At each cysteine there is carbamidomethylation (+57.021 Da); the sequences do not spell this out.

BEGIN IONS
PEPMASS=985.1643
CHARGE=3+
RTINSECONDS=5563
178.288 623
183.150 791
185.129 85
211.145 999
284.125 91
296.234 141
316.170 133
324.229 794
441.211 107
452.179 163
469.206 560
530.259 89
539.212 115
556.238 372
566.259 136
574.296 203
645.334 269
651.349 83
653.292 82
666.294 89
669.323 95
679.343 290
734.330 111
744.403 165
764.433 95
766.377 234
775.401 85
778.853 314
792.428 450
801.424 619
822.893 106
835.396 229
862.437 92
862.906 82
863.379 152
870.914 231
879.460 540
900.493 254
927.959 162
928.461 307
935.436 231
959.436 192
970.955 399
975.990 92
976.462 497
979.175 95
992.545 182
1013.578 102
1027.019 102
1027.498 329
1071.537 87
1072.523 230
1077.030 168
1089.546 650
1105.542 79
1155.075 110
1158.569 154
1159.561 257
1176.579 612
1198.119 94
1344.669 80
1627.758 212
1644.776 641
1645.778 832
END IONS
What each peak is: y6 (574.296), y7 (645.334), b7 (666.294), y8 (744.403), y9 (801.424), y10 (900.493), y11 (1013.578)
Possible peptides: {"VGSGAFM[+15.9949]PTYELSEALAEAIVGVAN[+0.9840]GAGVR": 0.50, "anything else": 0.50}
Observed mass: 2952.471 Da

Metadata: Origin (species): Escherichia coli. Sample conditions: fraction: peptide SEC fraction 6. The proteins underwent trypsin digestion. Note that the data were acquired on Orbitrap Fusion Lumos with HCD fragmentation.